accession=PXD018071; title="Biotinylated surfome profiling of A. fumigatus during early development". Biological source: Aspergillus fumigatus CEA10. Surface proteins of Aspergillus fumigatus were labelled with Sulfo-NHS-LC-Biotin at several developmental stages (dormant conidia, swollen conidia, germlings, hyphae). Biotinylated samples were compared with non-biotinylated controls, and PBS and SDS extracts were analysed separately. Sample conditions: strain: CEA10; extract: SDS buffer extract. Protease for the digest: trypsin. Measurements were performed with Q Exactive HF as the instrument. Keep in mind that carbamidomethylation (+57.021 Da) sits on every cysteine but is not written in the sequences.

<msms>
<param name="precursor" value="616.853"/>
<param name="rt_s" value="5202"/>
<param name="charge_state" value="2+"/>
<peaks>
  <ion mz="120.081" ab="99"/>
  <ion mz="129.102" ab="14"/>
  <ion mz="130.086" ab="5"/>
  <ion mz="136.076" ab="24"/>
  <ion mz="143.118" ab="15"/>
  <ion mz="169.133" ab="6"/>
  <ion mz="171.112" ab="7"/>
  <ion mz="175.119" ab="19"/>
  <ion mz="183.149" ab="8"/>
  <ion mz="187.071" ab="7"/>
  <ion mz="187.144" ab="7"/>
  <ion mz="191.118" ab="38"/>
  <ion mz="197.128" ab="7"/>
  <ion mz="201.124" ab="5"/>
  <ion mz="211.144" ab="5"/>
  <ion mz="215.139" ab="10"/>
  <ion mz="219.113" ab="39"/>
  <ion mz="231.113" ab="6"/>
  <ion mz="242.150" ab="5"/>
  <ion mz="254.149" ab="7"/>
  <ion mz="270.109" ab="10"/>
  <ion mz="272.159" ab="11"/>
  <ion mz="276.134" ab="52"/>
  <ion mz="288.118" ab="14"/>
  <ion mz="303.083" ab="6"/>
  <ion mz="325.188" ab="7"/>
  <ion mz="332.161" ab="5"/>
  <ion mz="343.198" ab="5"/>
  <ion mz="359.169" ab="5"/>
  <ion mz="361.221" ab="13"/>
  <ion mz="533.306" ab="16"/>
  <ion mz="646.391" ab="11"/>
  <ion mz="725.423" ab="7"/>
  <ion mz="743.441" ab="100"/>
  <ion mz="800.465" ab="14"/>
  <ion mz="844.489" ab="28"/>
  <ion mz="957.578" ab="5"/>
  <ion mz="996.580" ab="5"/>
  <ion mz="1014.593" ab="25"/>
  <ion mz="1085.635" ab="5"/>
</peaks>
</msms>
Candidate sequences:
  FAGLTPLGTSLR: 0.99
Mods: none
Monoisotopic mass: 1231.6925 Da
Intensity explained: 80%
Bonds covered: 8 of 11
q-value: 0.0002
Protein match: VWFA domain-containing protein (KXV57_000534, A0A9P8NAB9)
Residues: 385-396
Measured neutral mass: 1231.691 Da
Order not fixed by the main ion series: G8-L11
Peak annotations:
| m/z | ion |
|---|---|
| 120.08 | imm(F) |
| 143.12 | internal GL-28 |
| 171.11 | internal GL |
| 175.12 | y1 |
| 183.15 | internal PL-28 |
| 187.14 | internal LT-28 |
| 191.12 | a2 |
| 197.13 | internal LT-18 |
| 201.12 | internal SL |
| 211.14 | internal PL |
| 215.14 | internal LT |
| 219.11 | b2 |
| 242.15 | internal AGL |
| 254.15 | internal GLT-18 |
| 272.16 | internal GLT |
| 276.13 | b3 |
| 343.20 | internal AGLT |
| 533.31 | y5 |
| 646.39 | y6 |
| 725.42 | y7-18 |
| 743.44 | y7 |
| 844.49 | y8 |
| 957.58 | y9 |
| 996.58 | y10-18 |
| 1014.59 | y10 |
| 1085.64 | y11 |